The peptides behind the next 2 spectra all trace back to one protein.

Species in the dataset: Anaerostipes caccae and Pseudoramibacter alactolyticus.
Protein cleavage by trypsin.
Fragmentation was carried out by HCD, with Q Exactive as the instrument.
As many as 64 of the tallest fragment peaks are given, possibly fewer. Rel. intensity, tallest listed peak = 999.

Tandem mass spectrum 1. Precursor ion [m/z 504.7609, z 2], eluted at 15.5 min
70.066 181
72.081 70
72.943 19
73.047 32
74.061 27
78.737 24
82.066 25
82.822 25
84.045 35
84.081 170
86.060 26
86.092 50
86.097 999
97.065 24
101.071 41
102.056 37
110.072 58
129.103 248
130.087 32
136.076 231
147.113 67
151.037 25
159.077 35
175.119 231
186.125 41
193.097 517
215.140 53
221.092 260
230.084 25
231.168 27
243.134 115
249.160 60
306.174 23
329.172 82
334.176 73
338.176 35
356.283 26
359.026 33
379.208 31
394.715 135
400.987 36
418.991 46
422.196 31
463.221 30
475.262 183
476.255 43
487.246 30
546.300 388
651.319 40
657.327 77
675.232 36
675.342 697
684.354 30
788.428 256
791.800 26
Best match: GYIEAGKDR
How sure: 0.99
Lower-ranked matches: none close
Annotation:
70.066 181 unassigned
72.081 70 unassigned
72.943 19 unassigned
73.047 32 unassigned
74.061 27 unassigned
78.737 24 unassigned
82.066 25 unassigned
82.822 25 unassigned
84.045 35 imm E-H2O
84.081 170 imm K-NH3
86.060 26 unassigned
86.092 50 unassigned
86.097 999 imm L/I
97.065 24 unassigned
101.071 41 unassigned
102.056 37 imm E
110.072 58 unassigned
129.103 248 unassigned
130.087 32 unassigned
136.076 231 imm Y
147.113 67 unassigned
151.037 25 unassigned
159.077 35 unassigned
175.119 231 y1
186.125 41 GK internal
193.097 517 a2
215.140 53 IE-CO internal
221.092 260 b2
230.084 25 unassigned
231.168 27 unassigned
243.134 115 IE internal
249.160 60 unassigned
306.174 23 unassigned
329.172 82 y6-H2O++
334.176 73 b3
338.176 35 y6++
356.283 26 unassigned
359.026 33 unassigned
379.208 31 unassigned
394.715 135 y7++
400.987 36 unassigned
418.991 46 unassigned
422.196 31 unassigned
463.221 30 b4
475.262 183 y4
476.255 43 y8++
487.246 30 unassigned
546.300 388 y5
651.319 40 unassigned
657.327 77 y6-H2O
675.232 36 unassigned
675.342 697 y6
684.354 30 unassigned
788.428 256 y7
791.800 26 unassigned

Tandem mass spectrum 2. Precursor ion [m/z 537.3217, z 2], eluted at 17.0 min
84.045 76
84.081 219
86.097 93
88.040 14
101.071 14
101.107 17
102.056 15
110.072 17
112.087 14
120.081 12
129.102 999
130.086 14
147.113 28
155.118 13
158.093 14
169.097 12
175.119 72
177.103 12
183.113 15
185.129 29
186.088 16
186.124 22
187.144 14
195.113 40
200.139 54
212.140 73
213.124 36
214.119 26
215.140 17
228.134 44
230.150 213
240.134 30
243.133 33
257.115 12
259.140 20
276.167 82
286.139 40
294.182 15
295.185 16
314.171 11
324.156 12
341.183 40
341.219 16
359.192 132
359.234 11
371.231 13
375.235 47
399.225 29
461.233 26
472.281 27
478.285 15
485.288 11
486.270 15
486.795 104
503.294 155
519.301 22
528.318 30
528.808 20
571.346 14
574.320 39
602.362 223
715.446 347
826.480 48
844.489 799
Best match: TKELVQVTR
How sure: 0.99
Lower-ranked matches: none close
Annotation:
84.045 76 imm E-H2O
84.081 219 imm K-NH3
86.097 93 imm L/I
88.040 14 unassigned
101.071 14 imm Q
101.107 17 imm K
102.056 15 imm E
110.072 17 unassigned
112.087 14 imm R-NH3
120.081 12 unassigned
129.102 999 unassigned
130.086 14 unassigned
147.113 28 unassigned
155.118 13 unassigned
158.093 14 y1-NH3
169.097 12 unassigned
175.119 72 y1
177.103 12 unassigned
183.113 15 unassigned
185.129 29 unassigned
186.088 16 unassigned
186.124 22 unassigned
187.144 14 unassigned
195.113 40 unassigned
200.139 54 VQ-CO internal
212.140 73 b2-H2O
213.124 36 b2-NH3
214.119 26 unassigned
215.140 17 EL-CO internal
228.134 44 VQ internal
230.150 213 b2
240.134 30 unassigned
243.133 33 EL internal
257.115 12 unassigned
259.140 20 y2-NH3
276.167 82 y2
286.139 40 unassigned
294.182 15 unassigned
295.185 16 unassigned
314.171 11 unassigned
324.156 12 unassigned
341.183 40 b3-H2O
341.219 16 LVQ internal
359.192 132 b3
359.234 11 unassigned
371.231 13 KEL internal
375.235 47 y3
399.225 29 unassigned
461.233 26 unassigned
472.281 27 b4
478.285 15 y8-NH3++
485.288 11 y4-H2O
486.270 15 y4-NH3
486.795 104 y8++
503.294 155 y4
519.301 22 unassigned
528.318 30 precursor-H2O++
528.808 20 precursor-NH3++
571.346 14 b5
574.320 39 unassigned
602.362 223 y5
715.446 347 y6
826.480 48 y7-H2O
844.489 799 y7

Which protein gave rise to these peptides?
Fructose-1,6-bisphosphate aldolase, class II (fba, B0MEJ1, Anaerostipes caccae).

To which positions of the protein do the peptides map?
TKELVQVTR (118-126), GYIEAGKDR (244-252).

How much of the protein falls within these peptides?
The coverage comes to 18 of 289 residues, or 6%.